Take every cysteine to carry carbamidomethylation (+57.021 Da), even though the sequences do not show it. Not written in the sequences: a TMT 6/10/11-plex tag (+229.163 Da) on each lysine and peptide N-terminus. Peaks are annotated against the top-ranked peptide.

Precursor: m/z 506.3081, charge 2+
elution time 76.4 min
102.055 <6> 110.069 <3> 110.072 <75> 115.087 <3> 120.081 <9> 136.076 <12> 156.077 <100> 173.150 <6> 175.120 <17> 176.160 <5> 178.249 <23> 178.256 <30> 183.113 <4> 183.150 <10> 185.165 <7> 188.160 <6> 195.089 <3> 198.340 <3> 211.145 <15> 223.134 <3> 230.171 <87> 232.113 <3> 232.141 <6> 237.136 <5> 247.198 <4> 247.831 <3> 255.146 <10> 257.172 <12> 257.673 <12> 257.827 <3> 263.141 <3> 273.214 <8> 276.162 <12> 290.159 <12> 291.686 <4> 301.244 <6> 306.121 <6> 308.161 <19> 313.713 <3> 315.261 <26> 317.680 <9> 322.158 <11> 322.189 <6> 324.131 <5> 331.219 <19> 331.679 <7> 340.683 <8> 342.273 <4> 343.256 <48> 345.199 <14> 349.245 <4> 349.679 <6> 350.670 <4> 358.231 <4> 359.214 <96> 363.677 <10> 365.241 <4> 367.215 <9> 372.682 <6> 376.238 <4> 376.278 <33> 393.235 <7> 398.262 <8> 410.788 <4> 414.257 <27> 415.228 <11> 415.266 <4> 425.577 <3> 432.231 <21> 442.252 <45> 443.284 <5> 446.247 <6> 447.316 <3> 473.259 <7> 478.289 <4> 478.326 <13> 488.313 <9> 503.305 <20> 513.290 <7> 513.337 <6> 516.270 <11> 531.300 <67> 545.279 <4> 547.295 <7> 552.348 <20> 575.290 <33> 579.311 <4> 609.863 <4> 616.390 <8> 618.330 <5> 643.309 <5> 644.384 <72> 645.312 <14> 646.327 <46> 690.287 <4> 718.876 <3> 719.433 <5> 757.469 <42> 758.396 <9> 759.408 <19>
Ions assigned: 156.077 y1 +H; 255.146 y2 +V; 345.199 b1 +D; 432.231 b2 +S; 531.300 b3 +V; 644.384 b4 +I; 757.469 b5 +L; 237.136 y2-H2O; 513.290 b3-H2O; 503.305 a3; 616.390 a4; 110.072 immonium H; 230.171 whole tag
Match: DSVILVH (strong, 95%)
Mods: only the fixed ones | Molecular formula: C43[13C]4H79N10[15N]O13 | Error: +5.2 ppm | Intensity explained: 35% | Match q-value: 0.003 | Protein's organism: Desulfitobacterium hafniense | Stretches of unproven order: none

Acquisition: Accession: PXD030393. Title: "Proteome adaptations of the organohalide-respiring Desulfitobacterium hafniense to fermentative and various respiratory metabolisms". The sample derives from Desulfitobacterium hafniense DCB-2. Recorded for this sample: strain: DCB-2; material: cells; extract: OFF-Gel peptide fraction; fraction: 03. Proteolytic enzyme: trypsin. Which instrument and fragmentation? Orbitrap Fusion Lumos and HCD.